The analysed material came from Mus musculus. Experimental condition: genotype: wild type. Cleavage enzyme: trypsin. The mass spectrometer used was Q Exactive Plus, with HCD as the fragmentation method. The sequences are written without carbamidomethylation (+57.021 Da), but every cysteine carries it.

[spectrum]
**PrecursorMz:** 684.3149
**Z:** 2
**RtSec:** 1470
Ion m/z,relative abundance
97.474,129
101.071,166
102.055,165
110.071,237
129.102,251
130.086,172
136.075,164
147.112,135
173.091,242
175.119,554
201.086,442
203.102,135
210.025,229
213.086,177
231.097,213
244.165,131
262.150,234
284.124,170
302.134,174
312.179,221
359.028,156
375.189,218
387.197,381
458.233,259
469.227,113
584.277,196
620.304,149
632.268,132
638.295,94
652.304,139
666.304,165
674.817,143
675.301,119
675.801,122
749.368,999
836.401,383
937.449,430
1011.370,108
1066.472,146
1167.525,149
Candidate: AETETSPGHAPDR [0.99]
Modified residues: none
Molecular formula: C55H86N18O23
Error: +2.9 ppm
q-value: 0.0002
Species: Mus musculus
Precursor neutral mass: 1366.615 Da
Residues the ladder does not order: A1-E2, G8-H9, P11-D12
Peak assignments: 102.055 (E immonium), 110.071 (H immonium), 173.091 (a2), 175.119 (y1), 201.086 (b2), 203.102 (int(ET-CO)), 213.086 (int(PD)), 231.097 (int(ET)), 284.124 (b3-H2O), 302.134 (b3), 375.189 (y7^2+), 387.197 (y3), 458.233 (y4), 469.227 (y9^2+), 584.277 (y11^2+), 652.304 (y6), 675.301 (prec-H2O^2+), 675.801 (prec-NH3^2+), 749.368 (y7), 836.401 (y8), 937.449 (y9), 1066.472 (y10), 1167.525 (y11)